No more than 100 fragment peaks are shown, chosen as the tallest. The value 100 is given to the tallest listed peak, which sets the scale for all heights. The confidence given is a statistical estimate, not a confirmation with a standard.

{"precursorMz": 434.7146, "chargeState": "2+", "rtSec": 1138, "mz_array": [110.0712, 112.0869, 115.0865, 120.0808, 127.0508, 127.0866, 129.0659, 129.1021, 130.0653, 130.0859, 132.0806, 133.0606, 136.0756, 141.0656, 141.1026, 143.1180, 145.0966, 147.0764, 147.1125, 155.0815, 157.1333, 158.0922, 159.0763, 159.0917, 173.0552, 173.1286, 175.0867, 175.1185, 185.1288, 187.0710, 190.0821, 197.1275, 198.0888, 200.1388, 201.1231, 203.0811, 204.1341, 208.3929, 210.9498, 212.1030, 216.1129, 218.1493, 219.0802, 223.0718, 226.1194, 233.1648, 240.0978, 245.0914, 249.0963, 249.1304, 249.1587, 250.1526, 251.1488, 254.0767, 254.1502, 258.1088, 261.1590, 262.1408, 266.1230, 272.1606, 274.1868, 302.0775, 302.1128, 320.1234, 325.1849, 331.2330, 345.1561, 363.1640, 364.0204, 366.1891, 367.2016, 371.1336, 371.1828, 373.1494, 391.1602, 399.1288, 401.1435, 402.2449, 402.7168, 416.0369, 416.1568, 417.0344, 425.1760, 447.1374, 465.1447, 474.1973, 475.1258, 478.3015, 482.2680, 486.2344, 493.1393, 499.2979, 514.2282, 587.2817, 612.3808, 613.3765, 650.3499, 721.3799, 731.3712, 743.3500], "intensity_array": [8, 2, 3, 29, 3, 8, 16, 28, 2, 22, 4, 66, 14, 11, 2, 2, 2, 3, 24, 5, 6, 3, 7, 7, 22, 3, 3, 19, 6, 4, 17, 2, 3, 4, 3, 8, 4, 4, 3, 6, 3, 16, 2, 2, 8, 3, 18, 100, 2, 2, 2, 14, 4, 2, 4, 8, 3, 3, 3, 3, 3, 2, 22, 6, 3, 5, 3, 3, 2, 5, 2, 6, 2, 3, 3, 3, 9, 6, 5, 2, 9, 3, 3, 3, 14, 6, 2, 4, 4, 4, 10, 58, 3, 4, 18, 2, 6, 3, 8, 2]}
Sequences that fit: {"M[+15.9949]AGDFIAK": "strong"}
Monoisotopic mass: 867.4160 Da
Explained intensity: 20%
Backbone bonds with an ion: 6 of 7
Order taken from the database: G3-D4
Peak annotations: 120.0808: immonium F | 129.1021: y1-H2O+ | 130.0859: y1-NH3+ | 147.1125: y1+ | 155.0815: b2-CH4SO+ | 200.1388: y2-H2O+ | 201.1231: y2-NH3+ | 212.1030: b3-CH4SO+ | 218.1493: y2+ | 219.0802: b2+ | 331.2330: y3+ | 402.7168: parent-CH4SO++ | 474.1973: b5-CH4SO+ | 478.3015: y4+ | 587.2817: b6-CH4SO+ | 650.3499: y6+ | 721.3799: y7+

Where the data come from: The proteins had been digested by trypsin. For these measurements the instrument was Q Exactive and fragmentation was done by HCD.